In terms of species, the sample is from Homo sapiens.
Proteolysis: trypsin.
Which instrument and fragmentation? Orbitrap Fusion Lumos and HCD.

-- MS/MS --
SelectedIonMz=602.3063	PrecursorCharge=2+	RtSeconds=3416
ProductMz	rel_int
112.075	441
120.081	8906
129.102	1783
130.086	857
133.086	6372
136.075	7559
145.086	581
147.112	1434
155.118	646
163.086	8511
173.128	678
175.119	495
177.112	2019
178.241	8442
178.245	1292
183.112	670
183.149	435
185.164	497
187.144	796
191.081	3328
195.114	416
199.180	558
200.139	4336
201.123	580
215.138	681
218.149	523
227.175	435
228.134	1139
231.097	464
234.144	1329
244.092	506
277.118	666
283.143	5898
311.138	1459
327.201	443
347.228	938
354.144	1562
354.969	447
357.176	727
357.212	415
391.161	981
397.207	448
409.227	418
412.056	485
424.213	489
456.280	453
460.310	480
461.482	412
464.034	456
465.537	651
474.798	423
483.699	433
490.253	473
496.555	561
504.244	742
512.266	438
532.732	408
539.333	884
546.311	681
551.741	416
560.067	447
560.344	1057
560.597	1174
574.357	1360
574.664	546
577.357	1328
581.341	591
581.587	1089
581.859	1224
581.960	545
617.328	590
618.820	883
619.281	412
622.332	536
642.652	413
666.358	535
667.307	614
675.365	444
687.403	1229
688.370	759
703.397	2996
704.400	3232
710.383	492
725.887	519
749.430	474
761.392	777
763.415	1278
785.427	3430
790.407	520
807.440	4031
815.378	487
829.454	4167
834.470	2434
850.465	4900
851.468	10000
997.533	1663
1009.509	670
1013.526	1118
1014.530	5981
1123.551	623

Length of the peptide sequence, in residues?
9 residues.

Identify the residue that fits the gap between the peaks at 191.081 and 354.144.
Here the gap is 163.063, a match for tyrosine (Y) with its residue mass of 163.063.

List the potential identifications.
1. [Carbamyl]-FYFENLLSK - 0.85

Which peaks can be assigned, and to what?
147.112 = y(1)+; 234.144 = y(2)+; 347.228 = y(3)+; 460.310 = y(4)+; 574.357 = y(5)+; 703.397 = y(6)+; 850.465 = y(7)+; 1013.526 = y(8)+; 191.081 = b(1)+; 354.144 = b(2)+; 129.102 = y(1)-H2O+; 130.086 = y(1)-NH3+; 163.086 = a(1)+; 357.176 = int. ENL; 391.161 = int. FEN; 504.244 = int. FENL; 120.081 = imm F; 136.075 = imm Y

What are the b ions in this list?
b1 and b2.

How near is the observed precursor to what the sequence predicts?
The theoretical value, m/z 602.3059, yields a relative error of +0.7 ppm.